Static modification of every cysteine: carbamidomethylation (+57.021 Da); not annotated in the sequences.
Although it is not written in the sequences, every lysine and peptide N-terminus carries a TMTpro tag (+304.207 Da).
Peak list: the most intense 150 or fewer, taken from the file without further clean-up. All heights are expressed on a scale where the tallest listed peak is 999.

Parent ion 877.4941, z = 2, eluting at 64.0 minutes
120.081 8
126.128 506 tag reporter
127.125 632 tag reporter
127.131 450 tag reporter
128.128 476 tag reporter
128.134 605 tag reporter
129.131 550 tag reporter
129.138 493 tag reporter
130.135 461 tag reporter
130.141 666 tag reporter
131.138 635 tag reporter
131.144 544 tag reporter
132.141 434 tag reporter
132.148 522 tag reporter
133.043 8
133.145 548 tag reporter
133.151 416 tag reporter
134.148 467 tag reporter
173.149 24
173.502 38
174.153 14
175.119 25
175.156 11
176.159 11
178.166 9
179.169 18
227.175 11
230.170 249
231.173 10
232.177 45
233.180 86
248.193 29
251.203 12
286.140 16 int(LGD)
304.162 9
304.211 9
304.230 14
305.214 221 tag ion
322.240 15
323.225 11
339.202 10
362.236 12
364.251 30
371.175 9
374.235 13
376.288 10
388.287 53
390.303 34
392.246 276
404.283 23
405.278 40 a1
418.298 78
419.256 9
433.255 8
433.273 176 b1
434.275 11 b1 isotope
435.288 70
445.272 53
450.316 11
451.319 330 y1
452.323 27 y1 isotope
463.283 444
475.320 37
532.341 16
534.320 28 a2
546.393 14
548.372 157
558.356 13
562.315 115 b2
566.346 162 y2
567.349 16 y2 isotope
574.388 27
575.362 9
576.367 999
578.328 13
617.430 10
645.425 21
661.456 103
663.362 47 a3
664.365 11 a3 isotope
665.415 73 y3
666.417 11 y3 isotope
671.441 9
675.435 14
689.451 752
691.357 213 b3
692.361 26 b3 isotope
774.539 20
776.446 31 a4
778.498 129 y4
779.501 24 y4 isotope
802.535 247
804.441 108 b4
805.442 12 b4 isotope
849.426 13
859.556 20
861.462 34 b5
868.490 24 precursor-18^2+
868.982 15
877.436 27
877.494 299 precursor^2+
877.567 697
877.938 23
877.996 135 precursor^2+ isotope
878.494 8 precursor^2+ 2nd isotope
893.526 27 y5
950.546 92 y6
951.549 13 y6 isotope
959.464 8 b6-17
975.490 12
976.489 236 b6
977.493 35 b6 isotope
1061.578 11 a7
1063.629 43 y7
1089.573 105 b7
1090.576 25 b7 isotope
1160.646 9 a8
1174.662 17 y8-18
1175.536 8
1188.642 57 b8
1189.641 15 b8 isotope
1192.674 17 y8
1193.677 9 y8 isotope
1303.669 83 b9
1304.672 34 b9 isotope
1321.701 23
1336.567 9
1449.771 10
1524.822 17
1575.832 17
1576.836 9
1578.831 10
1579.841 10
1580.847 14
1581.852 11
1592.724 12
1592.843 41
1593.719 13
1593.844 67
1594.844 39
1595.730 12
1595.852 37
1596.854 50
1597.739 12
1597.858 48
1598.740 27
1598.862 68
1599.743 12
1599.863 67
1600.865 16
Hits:
1. QEELGDLVDK - 99%
PTMs: only the fixed ones; Formula: C64[13C]14H130N14[15N]4O26; Monoisotopic mass: 1752.9755 Da; Mass error: -1.0 ppm; Bond coverage: 9 of 9; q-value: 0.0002; Taxon: Rattus norvegicus; Order not fixed by the main ion series: none

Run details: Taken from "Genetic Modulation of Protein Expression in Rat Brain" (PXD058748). The sample is from Rattus norvegicus. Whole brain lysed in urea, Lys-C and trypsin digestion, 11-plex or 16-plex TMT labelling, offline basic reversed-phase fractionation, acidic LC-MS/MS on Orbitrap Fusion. Sample details: material: whole brain. Digest: trypsin. The peptide ions were fragmented by HCD; the mass spectrometer was Orbitrap Fusion.